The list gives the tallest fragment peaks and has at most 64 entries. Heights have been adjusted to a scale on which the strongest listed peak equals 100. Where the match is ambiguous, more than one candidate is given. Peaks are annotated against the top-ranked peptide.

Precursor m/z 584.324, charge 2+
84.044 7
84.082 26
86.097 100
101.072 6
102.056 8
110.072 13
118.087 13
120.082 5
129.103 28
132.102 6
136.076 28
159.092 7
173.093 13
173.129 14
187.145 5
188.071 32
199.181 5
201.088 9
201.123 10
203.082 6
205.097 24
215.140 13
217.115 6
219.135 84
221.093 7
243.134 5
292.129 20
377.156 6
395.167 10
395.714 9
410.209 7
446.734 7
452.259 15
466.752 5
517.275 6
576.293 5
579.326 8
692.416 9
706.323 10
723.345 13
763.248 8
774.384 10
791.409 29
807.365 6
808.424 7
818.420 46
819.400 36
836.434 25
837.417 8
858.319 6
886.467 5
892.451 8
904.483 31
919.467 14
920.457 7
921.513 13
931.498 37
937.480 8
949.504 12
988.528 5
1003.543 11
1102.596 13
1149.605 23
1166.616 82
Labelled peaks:
m/z 84.044: immonium E-H2O
m/z 84.082: immonium K-NH3
m/z 86.097: immonium L/I
m/z 101.072: a1
m/z 102.056: immonium E
m/z 110.072: immonium H
m/z 118.087: y1
m/z 173.093: int(AE-CO)
m/z 187.145: int(IT-CO)
m/z 201.088: int(AE)
m/z 201.123: y2-H2O
m/z 215.140: int(IT)
m/z 219.135: y2
m/z 243.134: int(EI)
m/z 377.156: b3-H2O
m/z 395.167: b3
m/z 410.209: b7-NH3 2+
m/z 466.752: b8-NH3 2+
m/z 517.275: b9-NH3 2+
m/z 576.293: b5-H2O
m/z 706.323: b6-NH3
m/z 723.345: b6
m/z 818.420: b7-H2O
m/z 819.400: b7-NH3
m/z 836.434: b7
m/z 921.513: a8
m/z 931.498: b8-H2O
m/z 949.504: b8
Shortlist:
1. QEHKAEIITV, 99%
Mods: none
Molecular formula: C51H86N14O17
Monoisotopic mass: 1166.6295 Da
Backbone bonds with an ion: 5 of 9
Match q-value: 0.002
Protein: Vacuolar protein-sorting-associated protein 25 (VPS25, Q9BRG1)
Protein positions: 158-167
Species: Homo sapiens
Residues the ladder does not order: Q1-H3, K4-E6

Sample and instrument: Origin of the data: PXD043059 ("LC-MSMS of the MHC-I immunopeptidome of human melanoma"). The sample material stems from Homo sapiens. Experimental condition: extract: MHC class I immunoprecipitated peptides. Digestion enzyme: none used. The mass spectrometer used for acquisition was orbitrap.